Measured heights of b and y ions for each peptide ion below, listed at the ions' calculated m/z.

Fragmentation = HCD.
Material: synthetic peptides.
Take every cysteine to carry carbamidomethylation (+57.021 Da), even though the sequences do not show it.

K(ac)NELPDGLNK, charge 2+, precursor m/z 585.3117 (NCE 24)
[147.113,40] y1
[261.156,100] y2
[285.156,350] b2
[414.198,410] b3
[431.261,120] y4
[527.282,330] b4
[546.288,40] y5
[643.341,1000] y6
[739.362,30] b6
[756.425,280] y7
[796.384,20] b7
[885.468,370] y8
[909.468,50] b8
[999.511,190] y9
[1023.511,20] b9

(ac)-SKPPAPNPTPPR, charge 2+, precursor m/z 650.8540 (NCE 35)
[175.119,90] y1
[258.145,10] b2
[355.198,60] b3
[369.224,130] y3
[389.714,170] y7^2
[425.233,20] y8^2
[470.272,20] y4
[473.759,50] y9^2
[522.285,1000] y10^2
[523.287,40] b5
[567.325,230] y5
[620.340,20] b6
[681.368,50] y6
[734.383,30] b7
[778.421,420] y7
[849.458,130] y8
[946.510,580] y9
[1043.563,410] y10
[1126.589,20] b11

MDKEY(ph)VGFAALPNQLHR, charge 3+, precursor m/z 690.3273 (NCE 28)
[175.119,60] y1
[312.178,30] y2
[382.712,370] y6^2
[425.262,30] y3
[439.254,70] y7^2
[510.291,10] y9^2
[525.704,60] b8^2
[553.320,30] y4
[561.222,130] b9^2
[596.741,60] b10^2
[667.363,70] y5
[747.242,20] b5
[764.416,1000] y6
[846.310,30] b6
[877.500,100] y7
[903.332,50] b7
[948.537,80] y8
[1019.574,30] y9
[1050.400,50] b8
[1121.437,50] b9
[1192.474,180] b10
[1305.558,50] b11

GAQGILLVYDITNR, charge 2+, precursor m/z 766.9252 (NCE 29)
[129.066,50] b2
[175.119,30] y1
[257.124,90] b3
[289.162,30] y2
[314.146,260] b4
[390.210,80] y3
[427.230,190] b5
[503.294,180] y4
[540.314,140] b6
[618.321,150] y5
[653.398,80] b7
[752.466,50] b8
[781.384,600] y6
[880.452,590] y7
[993.536,670] y8
[1106.620,1000] y9
[1219.704,80] y10
[1276.726,260] y11

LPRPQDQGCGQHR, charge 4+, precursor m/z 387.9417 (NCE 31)
[156.593,90] y2^2
[175.119,580] y1
[249.133,70] y4^2
[312.178,400] y2
[329.148,240] y5^2
[357.659,150] y6^2
[394.840,30] y10^3
[421.688,50] y7^2
[440.236,170] y3
[446.735,30] b8^2
[446.874,50] y11^3
[479.225,330] y12^3
[497.258,1000] y4
[591.757,120] y10^2
[657.289,430] y5
[669.808,60] y11^2
[714.310,790] y6
[842.369,70] y7
[957.396,60] y8

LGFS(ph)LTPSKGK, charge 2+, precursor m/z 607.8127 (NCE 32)
[147.113,140] y1
[171.113,210] b2
[204.134,220] y2
[318.181,50] b3
[332.229,100] y3
[419.261,110] y4
[449.226,50] y8^2
[516.314,1000] y5
[551.271,110] y10^2
[617.362,630] y6
[730.446,130] y7
[897.444,120] y8
[1101.534,50] y10

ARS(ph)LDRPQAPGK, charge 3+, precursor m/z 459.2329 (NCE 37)
[147.113,960] y1
[204.134,510] y2
[228.146,340] b2
[301.187,990] y3
[372.224,180] y4
[377.222,150] y7^2
[390.182,230] b6^2
[395.144,140] b3
[502.737,1000] b8^2
[538.256,550] b9^2
[597.336,210] y6
[615.293,180] b11^2
[623.255,180] b5
[779.356,110] b6

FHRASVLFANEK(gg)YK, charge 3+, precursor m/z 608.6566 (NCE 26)
[147.113,120] y1
[285.135,30] b2
[300.156,80] b5^2
[310.176,140] y2
[341.182,30] y4^2
[349.690,320] b6^2
[398.203,70] y5^2
[406.232,1000] b7^2
[433.722,120] y6^2
[441.236,30] b3
[479.767,930] b8^2
[507.256,280] y7^2
[512.273,20] b4
[515.285,640] b9^2
[552.314,240] y3
[563.798,100] y8^2
[572.307,150] b10^2
[599.305,140] b5
[636.828,100] b11^2
[681.357,270] y4
[698.373,610] b6
[757.897,100] b12^2
[770.418,80] y12^2
[795.400,830] y5
[811.457,820] b7
[838.947,40] y13^2
[839.428,130] b13^2
[866.437,820] y6
[958.526,220] b8
[1013.505,640] y7
[1029.563,120] b9
[1126.589,70] y8

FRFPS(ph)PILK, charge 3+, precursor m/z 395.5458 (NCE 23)
[147.113,490] y1
[235.670,580] y4^2
[260.197,420] y2
[304.177,430] b2
[367.696,420] y6^2
[373.281,290] y3
[441.230,170] y7^2
[451.245,1000] b3
[470.334,420] y4
[519.281,450] y8^2

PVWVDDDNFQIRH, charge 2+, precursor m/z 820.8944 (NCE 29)
[156.077,220] y1
[197.128,750] b2
[312.178,260] y2
[383.208,730] b3
[425.262,120] y3
[482.276,190] b4
[522.747,10] y8^2
[553.320,140] y4
[580.260,80] y9^2
[597.303,90] b5
[629.794,90] y10^2
[700.389,100] y5
[712.330,50] b6
[722.834,670] y11^2
[743.360,50] b12^2
[772.368,110] y12^2
[814.432,310] y6
[827.357,40] b7
[929.459,210] y7
[1044.486,350] y8
[1088.468,20] b9
[1159.513,1000] y9
[1258.581,660] y10
[1329.611,10] b11
[1444.660,570] y11
[1485.712,50] b12
[1543.729,40] y12

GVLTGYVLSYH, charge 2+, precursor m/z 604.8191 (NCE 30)
[156.077,590] y1
[157.097,470] b2
[270.181,510] b3
[319.140,450] y2
[371.229,250] b4
[406.172,690] y3
[428.250,70] b5
[519.256,650] y4
[618.325,530] y5
[781.388,310] y6
[838.409,960] y7
[939.457,1000] y8
[1052.541,290] y9
[1053.562,140] b10

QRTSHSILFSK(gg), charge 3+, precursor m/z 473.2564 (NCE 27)
[261.156,290] y1
[305.656,300] b5^2
[348.188,270] y2
[349.172,570] b6^2
[405.714,610] b7^2
[462.257,1000] b8^2
[473.247,490] b4
[495.256,140] y3
[535.791,400] b9^2
[579.307,420] b10^2
[608.340,80] y4
[610.306,120] b5
[645.352,20] y10^2
[697.338,110] b6
[721.424,20] y5
[808.456,30] y6
[810.422,110] b7
[923.506,120] b8

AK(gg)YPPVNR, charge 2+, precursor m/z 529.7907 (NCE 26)
[175.119,20] y1
[243.145,40] y4^2
[289.162,20] y2
[291.672,20] y5^2
[314.182,260] b2
[373.203,20] y6^2
[477.246,410] b3
[485.283,90] y4
[494.272,60] y7^2
[574.298,20] b4
[582.336,1000] y5
[745.399,870] y6
[770.420,10] b6